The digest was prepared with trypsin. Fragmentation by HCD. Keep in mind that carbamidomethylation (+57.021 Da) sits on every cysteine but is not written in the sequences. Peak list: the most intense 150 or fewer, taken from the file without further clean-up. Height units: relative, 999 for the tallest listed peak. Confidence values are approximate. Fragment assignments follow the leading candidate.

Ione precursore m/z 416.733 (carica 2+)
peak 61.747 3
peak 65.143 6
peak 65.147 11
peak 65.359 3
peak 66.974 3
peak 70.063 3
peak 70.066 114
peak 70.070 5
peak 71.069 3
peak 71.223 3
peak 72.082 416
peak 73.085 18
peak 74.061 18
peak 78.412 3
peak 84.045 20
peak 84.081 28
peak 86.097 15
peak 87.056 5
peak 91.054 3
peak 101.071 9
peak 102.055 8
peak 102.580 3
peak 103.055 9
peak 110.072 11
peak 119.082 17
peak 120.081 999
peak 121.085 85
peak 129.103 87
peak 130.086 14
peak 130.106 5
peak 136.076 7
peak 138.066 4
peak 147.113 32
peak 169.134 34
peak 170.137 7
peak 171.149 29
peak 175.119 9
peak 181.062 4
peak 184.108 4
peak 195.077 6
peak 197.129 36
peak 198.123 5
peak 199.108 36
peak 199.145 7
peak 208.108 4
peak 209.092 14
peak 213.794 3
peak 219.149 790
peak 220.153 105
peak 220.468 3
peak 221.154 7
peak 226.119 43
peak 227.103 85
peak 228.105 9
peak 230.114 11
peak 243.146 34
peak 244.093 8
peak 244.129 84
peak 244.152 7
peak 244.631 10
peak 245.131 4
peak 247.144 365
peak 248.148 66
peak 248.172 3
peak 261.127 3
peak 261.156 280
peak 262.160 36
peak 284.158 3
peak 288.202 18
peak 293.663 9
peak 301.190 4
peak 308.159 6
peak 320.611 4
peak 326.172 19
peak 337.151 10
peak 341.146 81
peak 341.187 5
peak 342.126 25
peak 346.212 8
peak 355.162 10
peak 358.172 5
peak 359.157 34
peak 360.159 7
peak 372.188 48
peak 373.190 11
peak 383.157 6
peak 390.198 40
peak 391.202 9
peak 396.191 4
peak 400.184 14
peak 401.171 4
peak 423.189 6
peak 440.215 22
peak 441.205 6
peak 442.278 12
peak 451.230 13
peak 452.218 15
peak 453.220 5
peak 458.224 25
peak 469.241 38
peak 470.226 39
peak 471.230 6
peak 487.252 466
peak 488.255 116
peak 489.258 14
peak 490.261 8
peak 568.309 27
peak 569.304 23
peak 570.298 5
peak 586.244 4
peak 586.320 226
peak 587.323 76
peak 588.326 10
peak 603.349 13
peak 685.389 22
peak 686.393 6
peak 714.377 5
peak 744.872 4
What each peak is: y1 at 147.113, y2 at 261.156, y3 at 390.198, y4 at 487.252, y4^2 at 244.129, y5 at 586.320, y5^2 at 293.663, y6 at 685.389, b2 at 247.144, b3 at 346.212, y1-H2O at 129.103, y1-NH3 at 130.086, y2-H2O at 243.146, y3-H2O at 372.188, y4-H2O at 469.241, y4-NH3 at 470.226, y5-H2O at 568.309, a2 at 219.149, int VP-CO at 169.134, int VV-CO at 171.149, int VP at 197.129, int PE-CO at 199.108, int VV at 199.145, int PE-H2O at 209.092, int PE at 227.103, int EN at 244.093, int VPE-H2O at 308.159, int VPE at 326.172, int PEN at 341.146, int VPEN at 440.215, imm P at 70.066, imm V at 72.082, imm E-H2O at 84.045, imm K-NH3 at 84.081, imm N at 87.056, imm E at 102.055, imm F at 120.081, imm P isotope at 71.069, imm V isotope at 73.085, imm F isotope at 121.085, y1-H2O isotope at 130.106, int VP-CO isotope at 170.137, a2 isotope at 220.153, a2 2nd isotope at 221.154, int PE isotope at 228.105, y4^2 isotope at 244.631, y4^2 2nd isotope at 245.131, b2 isotope at 248.148, y2 isotope at 262.160, y3-H2O isotope at 373.190, y3 isotope at 391.202, y4-NH3 isotope at 471.230, y4 isotope at 488.255, y4 2nd isotope at 489.258, y4 3rd isotope at 490.261, y5 isotope at 587.323, y5 2nd isotope at 588.326, y6 isotope at 686.393
Matches:
1) FVVPENK: very high
Bond coverage: 6 of 6 | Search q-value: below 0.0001 | Observed mass: 831.451 Da